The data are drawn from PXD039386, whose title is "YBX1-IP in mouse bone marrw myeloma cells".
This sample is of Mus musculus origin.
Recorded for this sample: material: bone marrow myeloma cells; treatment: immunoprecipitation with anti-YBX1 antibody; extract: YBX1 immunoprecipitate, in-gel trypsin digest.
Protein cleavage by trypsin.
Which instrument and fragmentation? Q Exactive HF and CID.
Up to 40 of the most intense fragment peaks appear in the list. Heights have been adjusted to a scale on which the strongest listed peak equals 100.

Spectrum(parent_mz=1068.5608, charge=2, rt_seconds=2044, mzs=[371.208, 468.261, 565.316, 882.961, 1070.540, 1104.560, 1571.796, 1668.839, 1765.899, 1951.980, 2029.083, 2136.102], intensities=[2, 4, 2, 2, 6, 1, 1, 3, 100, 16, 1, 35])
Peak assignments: y12 1104.560; y16 1571.796; y17 +P 1668.839; y18 +P 1765.899; y19 +W 1951.980; b3 +IAW 371.208; b4 +P 468.261; b5 +P 565.316; precursor 2136.102
Hits:
- IAWPPPAE[+57.0215]LGGSGSALEEGIK (very weak, 10%)
- IAWPPPAELGGSGSALEE[+57.0215]GIK (very weak, 10%)
- IAWPPPAELGGSGSALE[+57.0215]EGIK (very weak, 10%)
- anything else (moderate, 70%)
The doubt is over which residue is modified.
Measured neutral mass: 2135.107 Da